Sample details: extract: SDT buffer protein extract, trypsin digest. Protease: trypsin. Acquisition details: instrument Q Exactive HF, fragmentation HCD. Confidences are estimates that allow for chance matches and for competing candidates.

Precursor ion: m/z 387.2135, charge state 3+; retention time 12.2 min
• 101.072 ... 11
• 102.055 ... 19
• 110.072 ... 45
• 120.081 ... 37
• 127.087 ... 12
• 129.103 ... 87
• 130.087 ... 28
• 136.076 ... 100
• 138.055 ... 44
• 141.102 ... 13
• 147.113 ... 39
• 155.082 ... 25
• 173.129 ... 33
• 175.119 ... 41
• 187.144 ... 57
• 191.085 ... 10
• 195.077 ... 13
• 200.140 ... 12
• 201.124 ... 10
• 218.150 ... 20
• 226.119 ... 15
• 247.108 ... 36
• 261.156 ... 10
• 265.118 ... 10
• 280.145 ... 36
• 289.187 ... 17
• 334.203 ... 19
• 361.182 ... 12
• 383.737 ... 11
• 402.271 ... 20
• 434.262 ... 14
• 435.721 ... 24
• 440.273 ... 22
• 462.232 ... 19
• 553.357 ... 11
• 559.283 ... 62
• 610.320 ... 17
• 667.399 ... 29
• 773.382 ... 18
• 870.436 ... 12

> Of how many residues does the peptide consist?
The peptide is 9 residues long.

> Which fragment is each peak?
* 175.119 = y1 +R
* 440.273 = y3 +HK
* 553.357 = y4 +I
* 667.399 = y5 +N
* 334.203 = y5(2+)
* 383.737 = y6(2+) +V
* 434.262 = y7(2+) +T
* 102.055 = a1
* 265.118 = a2
* 110.072 = imm H
* 136.076 = imm Y

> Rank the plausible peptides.
  EYTVNIHKR (very high, 98%)